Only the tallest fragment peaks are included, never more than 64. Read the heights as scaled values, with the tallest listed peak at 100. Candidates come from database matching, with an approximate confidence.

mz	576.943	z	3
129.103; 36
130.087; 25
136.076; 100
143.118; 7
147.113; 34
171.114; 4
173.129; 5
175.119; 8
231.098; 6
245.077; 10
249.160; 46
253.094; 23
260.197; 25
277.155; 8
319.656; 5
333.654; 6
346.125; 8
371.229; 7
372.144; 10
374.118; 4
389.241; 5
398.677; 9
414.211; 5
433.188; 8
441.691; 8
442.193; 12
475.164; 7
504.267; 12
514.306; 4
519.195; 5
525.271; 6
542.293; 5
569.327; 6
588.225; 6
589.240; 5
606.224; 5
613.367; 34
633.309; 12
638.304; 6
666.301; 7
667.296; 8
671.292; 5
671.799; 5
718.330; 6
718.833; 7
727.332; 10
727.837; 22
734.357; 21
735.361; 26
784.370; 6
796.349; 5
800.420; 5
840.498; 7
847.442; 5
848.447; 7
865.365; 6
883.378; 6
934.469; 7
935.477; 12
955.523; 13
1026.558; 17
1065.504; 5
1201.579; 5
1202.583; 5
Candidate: YLHDHESLTEDEIK 99%
Share of listed intensity explained: 57%; Cleavages seen: 11 of 13; Stretches of unproven order: Y1-L2, D4-H5
Annotation: y1-H2O at 129.10, y1-NH3 at 130.09, imm. Y at 136.08, y1 at 147.11, int. TE at 231.10, int. ED at 245.08, a2 at 249.16, int. HD at 253.09, y2 at 260.20, b2 at 277.16, b5 2+ at 333.65, int. TED at 346.13, y3-H2O at 371.23, int. EDE at 374.12, y3 at 389.24, b3 at 414.21, b7 2+ at 441.69, int. TEDE at 475.16, y4 at 504.27, int. HDHE at 519.20, y5 at 633.31, a5 at 638.30, b5 at 666.30, y6 at 734.36, y7 at 847.44, y8 at 934.47

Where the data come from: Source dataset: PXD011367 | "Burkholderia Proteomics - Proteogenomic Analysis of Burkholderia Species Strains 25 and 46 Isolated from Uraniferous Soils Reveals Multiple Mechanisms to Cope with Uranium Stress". Derived from Burkholderia sp. H5.7(2011). Sample conditions: strain: SRS-46; genome: SAMN08567954; material: cells; treatment: untreated (no uranium); dose: 0 µM uranium; time: 1 day; medium: 4 M medium with 0.04% yeast extract. Digestion of the proteins employed trypsin. For these measurements the instrument was Q Exactive.